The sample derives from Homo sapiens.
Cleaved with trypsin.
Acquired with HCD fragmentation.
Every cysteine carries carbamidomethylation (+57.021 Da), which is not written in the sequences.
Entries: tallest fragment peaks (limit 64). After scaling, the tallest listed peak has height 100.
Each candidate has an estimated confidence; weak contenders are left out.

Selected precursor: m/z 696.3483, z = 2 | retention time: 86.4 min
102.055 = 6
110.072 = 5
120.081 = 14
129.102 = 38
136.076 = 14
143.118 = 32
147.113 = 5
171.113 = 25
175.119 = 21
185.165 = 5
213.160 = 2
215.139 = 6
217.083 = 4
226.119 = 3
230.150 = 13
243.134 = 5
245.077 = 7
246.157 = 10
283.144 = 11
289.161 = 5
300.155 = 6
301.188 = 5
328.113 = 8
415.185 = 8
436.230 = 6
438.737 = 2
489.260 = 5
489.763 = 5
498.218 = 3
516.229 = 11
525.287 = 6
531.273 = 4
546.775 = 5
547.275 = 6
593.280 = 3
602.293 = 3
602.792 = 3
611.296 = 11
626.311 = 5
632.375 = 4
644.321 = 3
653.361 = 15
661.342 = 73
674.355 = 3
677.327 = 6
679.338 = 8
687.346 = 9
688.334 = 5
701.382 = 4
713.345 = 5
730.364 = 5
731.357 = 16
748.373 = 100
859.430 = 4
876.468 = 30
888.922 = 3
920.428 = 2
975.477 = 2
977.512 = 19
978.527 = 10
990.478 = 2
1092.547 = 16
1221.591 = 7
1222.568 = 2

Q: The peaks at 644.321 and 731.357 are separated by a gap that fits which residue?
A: The separation is 87.036, consistent with serine (S) at residue mass 87.032.

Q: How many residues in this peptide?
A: A total of 12 residues.

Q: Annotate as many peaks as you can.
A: y1+ +R = 175.119, y2+ +N = 289.161, y3+ +F = 436.230, y5+ +PQ = 661.342, y6+ +S = 748.373, y7+ +K = 876.468, y7++ = 438.737, y8+ +T = 977.512, y8++ = 489.260, y9+ +D = 1092.547, y9++ = 546.775, y10+ +E = 1221.591, y10++ = 611.296, b2+ +GL = 171.113, b3+ +E = 300.155, b4+ +D = 415.185, b5+ +T = 516.229, b6+ +K = 644.321, b7+ +S = 731.357, y6-H2O+ = 730.364, y10-H2O++ = 602.293, b5-H2O+ = 498.218, b6-H2O+ = 626.311, b7-H2O+ = 713.345, a2+ = 143.118, p-H2O++ = 687.346, internal LE-CO = 215.139, internal DT = 217.083, internal PQ = 226.119, internal TK = 230.150, internal LE = 243.134, internal ED = 245.077, imm. E = 102.055, imm. F = 120.081, y8++ isotope = 489.763, y9++ isotope = 547.275, y10-H2O++ isotope = 602.792

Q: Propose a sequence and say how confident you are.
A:
1. GLEDTKSPQFNR: 0.99

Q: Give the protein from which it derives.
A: Sister chromatid cohesion protein PDS5 homolog A (PDS5A, Q29RF7), residues 126 to 137 (shared; other genes: 1).